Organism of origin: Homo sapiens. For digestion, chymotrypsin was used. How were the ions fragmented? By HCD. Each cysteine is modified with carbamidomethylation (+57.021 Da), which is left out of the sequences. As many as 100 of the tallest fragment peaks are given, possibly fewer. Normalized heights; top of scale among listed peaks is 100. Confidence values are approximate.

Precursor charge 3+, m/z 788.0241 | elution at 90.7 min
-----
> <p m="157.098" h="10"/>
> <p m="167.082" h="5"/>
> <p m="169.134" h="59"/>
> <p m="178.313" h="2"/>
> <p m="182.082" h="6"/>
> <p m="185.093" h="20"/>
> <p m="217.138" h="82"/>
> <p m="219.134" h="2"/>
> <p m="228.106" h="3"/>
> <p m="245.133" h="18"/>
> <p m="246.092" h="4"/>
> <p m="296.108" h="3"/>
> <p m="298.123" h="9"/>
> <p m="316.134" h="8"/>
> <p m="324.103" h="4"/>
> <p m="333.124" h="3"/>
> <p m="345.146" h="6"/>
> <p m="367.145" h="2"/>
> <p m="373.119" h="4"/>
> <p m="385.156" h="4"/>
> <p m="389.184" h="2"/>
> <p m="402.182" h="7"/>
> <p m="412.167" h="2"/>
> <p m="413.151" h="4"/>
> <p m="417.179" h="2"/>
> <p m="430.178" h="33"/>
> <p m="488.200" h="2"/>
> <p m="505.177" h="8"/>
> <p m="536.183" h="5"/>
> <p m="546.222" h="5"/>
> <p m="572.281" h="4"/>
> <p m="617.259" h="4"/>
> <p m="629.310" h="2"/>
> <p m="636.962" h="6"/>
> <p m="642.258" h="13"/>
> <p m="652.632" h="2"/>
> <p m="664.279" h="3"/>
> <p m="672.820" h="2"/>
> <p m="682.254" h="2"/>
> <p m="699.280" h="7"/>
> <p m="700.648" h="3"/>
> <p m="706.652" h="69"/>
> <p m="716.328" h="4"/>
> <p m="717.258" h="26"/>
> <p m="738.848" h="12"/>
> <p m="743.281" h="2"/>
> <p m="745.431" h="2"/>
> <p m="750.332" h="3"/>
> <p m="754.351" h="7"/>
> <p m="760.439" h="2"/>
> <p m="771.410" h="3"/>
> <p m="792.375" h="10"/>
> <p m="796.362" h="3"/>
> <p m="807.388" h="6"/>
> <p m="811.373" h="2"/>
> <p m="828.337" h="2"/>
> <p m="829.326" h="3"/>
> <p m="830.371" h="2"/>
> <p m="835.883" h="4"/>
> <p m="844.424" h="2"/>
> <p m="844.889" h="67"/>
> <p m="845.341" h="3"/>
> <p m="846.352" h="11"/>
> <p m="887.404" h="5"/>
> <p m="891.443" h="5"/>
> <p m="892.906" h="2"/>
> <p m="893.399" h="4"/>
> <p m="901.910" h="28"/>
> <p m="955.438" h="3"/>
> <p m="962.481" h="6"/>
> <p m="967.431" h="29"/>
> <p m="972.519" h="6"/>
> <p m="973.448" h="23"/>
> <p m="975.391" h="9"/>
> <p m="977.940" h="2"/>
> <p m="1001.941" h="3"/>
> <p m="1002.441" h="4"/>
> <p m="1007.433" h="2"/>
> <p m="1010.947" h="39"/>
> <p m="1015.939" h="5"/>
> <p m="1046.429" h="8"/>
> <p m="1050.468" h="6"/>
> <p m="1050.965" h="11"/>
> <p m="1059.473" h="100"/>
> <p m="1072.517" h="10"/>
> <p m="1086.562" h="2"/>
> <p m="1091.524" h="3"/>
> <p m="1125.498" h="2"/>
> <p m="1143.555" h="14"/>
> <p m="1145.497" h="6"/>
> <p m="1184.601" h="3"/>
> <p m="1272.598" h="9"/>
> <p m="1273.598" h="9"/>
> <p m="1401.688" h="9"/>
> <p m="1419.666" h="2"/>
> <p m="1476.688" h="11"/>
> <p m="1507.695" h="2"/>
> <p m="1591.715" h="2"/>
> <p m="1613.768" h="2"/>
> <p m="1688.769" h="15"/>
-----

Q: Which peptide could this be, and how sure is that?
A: IMPSMNPDGFEAVKKPDCYY, probability 99%

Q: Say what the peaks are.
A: 157.098 int. PS-CO | 167.082 int. PS-H2O | 182.082 y1 | 185.093 int. PS | 217.138 a2 | 245.133 b2 | 246.092 int. MN | 296.108 int. CY-CO | 298.123 int. MPS-H2O | 316.134 int. MPS | 324.103 int. CY | 333.124 int. SMN | 345.146 y2 | 373.119 int. PDC | 417.179 int. PDGF | 430.178 int. PSMN | 505.177 y3 | 536.183 int. PDCY | 546.222 int. PDGFE | 572.281 y9^2+ | 617.259 int. PDGFEA | 642.258 int. PSMNPD | 706.652 y18^3+ | 717.258 y5 | 738.848 y12^2+ | 750.332 y19^3+ | 796.362 y13^2+ | 835.883 y14-H2O^2+ | 844.889 y14^2+ | 892.906 y15-H2O^2+ | 893.399 y15-NH3^2+ | 901.910 y15^2+ | 955.438 y7-H2O | 967.431 y16^2+ | 973.448 y7 | 1001.941 y17-H2O^2+ | 1002.441 y17-NH3^2+ | 1010.947 y17^2+ | 1050.468 y18-H2O^2+ | 1050.965 y18-NH3^2+ | 1059.473 y18^2+ | 1072.517 y8 | 1143.555 y9 | 1272.598 y10 | 1273.598 y10 13C | 1419.666 y11 | 1476.688 y12 | 1591.715 y13 | 1688.769 y14